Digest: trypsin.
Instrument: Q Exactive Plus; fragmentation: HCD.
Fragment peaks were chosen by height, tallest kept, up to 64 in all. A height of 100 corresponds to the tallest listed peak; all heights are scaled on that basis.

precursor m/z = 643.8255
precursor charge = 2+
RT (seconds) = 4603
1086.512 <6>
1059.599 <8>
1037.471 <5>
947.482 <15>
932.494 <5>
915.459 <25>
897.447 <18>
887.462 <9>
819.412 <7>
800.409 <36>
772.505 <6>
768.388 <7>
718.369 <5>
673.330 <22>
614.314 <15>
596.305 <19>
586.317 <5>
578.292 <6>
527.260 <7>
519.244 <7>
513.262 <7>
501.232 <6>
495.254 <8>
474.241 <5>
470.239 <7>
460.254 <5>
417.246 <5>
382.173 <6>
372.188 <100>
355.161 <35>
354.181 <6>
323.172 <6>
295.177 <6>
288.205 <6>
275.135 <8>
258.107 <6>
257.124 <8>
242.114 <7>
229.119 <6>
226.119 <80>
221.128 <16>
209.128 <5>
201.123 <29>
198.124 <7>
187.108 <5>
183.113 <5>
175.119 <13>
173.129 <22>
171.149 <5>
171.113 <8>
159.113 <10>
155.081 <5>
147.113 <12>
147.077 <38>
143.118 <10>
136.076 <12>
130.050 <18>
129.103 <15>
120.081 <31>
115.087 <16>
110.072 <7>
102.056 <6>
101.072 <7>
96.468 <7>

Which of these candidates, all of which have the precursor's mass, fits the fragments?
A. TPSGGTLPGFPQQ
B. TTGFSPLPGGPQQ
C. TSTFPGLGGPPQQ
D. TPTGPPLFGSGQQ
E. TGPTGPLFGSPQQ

It's A: TPSGGTLPGFPQQ.

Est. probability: 0.99
Annotated peaks: imm(Q) = 101.072, imm(F) = 120.081, y_1-NH3 = 130.050, y_1 = 147.077, int(PG) = 155.081, a_2 = 171.113, int(PQ-CO) = 198.124, int(PQ) = 226.119, int(PSG) = 242.114, y_2-H2O = 257.124, y_2-NH3 = 258.107, y_2 = 275.135, y_3-NH3 = 355.161, y_3 = 372.188, b_5-H2O = 382.173, b_6 = 501.232, int(PGFPQ) = 527.260, a_7 = 586.317, b_7-H2O = 596.305, b_7 = 614.314, y_6 = 673.330, b_9 = 768.388, y_8 = 887.462, b_10-H2O = 897.447, b_10 = 915.459